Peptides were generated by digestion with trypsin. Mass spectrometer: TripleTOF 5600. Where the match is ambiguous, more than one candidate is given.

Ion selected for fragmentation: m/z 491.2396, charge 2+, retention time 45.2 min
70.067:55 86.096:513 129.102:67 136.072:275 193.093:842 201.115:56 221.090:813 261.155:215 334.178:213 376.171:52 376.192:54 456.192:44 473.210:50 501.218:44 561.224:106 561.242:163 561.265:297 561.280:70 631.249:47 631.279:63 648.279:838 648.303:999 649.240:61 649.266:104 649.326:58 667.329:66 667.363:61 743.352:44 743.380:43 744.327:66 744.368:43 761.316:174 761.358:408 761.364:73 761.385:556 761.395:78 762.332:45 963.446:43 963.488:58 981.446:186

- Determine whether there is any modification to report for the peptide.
  No reportable modification.

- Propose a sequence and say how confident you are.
  - GYLSANDNK - 99%

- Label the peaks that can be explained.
  86.096: imm(L/I), 129.102: y1-H2O, 193.093: a2, 221.090: b2, 261.155: y2, 334.178: b3, 376.192: y3, 473.210: y4-NH3, 561.265: y5, 631.279: y6-NH3, 648.303: y6, 743.380: y7-H2O, 744.368: y7-NH3, 761.385: y7

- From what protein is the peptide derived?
  DNA-directed RNA polymerase subunit alpha (rpoA, A5VLH9, Limosilactobacillus reuteri), residues 145 to 153.

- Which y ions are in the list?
  y2, y3, y5, y6 and y7.

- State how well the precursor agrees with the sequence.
  The theoretical m/z is 491.2354, which gives an error of +8.5 ppm.

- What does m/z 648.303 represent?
  m/z: 648.303 | Ion: y6 | Description: the last 6 residues (SANDNK), charge 1+